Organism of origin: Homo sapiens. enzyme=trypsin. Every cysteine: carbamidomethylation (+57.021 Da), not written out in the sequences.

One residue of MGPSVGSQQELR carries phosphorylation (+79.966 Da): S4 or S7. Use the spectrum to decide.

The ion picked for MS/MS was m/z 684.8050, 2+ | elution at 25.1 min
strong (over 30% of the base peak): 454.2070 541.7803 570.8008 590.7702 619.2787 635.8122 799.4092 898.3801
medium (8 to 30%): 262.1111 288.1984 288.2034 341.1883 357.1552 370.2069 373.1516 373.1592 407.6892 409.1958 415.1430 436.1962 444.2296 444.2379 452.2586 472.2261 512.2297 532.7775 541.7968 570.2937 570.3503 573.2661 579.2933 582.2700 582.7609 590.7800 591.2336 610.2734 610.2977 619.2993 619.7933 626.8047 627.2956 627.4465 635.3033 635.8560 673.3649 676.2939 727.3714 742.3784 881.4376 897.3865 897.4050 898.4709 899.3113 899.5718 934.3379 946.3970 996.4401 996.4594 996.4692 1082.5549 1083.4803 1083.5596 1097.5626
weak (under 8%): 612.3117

The site that agrees with b5 at 472.2261, y7 at 897.3865 and y8 at 996.4594 is S7 and not S4. Assigned site S7: MGPSVGS(+79.97)QQELR.

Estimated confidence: 0.99
Peak assignments: 288.2034 -> y2, 373.1516 -> b4, 444.2296 -> a5, 454.2070 -> b5-H2O, 472.2261 -> b5, 541.7803 -> y10-H3PO4++, 570.2937 -> y11-H3PO4++, 570.8008 -> y11-H3PO4++ 13C, 590.7702 -> y10++, 610.2734 -> y11-H2O++, 619.2787 -> y11++, 635.8122 -> parent-H3PO4++, 673.3649 -> y5, 676.2939 -> parent-NH3++, 742.3784 -> y6-H3PO4, 799.4092 -> y7-H3PO4, 897.3865 -> y7, 898.4709 -> y8-H3PO4, 934.3379 -> b9-H2O, 996.4594 -> y8, 1082.5549 -> y10-H3PO4, 1083.4803 -> y9